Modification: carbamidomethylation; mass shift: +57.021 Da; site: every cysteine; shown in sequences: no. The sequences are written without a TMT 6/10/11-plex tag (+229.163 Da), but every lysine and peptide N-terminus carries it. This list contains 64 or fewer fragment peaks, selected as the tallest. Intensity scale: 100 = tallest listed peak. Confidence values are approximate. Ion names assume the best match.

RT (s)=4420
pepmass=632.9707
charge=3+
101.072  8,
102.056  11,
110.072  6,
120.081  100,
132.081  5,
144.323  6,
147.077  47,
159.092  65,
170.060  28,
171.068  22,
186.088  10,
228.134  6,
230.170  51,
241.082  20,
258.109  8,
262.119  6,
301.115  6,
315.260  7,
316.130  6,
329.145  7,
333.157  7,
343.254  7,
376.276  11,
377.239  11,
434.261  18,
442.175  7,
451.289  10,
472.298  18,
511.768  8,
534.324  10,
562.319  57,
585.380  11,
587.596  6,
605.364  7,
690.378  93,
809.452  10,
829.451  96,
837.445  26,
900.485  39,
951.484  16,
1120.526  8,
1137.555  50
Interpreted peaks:
immonium Q	101.072
immonium E	102.056
immonium F	120.081
y1	147.077
immonium W	159.092
int. GQ	186.088
int. VQ	228.134
intact tag	230.170
int. QE	258.109
int. FN	262.119
int. NAD	301.115
y2-NH3	316.130
int. QEA	329.145
y2	333.157
b1	377.239
b2	434.261
a3	534.324
b3	562.319
b5	690.378
a6	809.452
b6	837.445
b7	951.484
b9-NH3	1120.526
b9	1137.555
Interpretation: FGQAGFNADVQEAWQ (prob. 0.99)
Molecular formula: C83[13C]4H122N21[15N]O26
Calculated monoisotopic mass: 1895.9005 Da
Precursor mass error: -5.4 ppm
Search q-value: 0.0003
Protein match: Hemoglobin subunit beta-1 (ba1, Q90486)
Position in protein: 119-133

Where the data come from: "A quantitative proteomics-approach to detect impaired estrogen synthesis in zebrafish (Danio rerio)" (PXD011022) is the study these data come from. Organism: Danio rerio. The sample: material: liver; time: 21 days exposure. The protease used was trypsin. These spectra were measured on Q Exactive.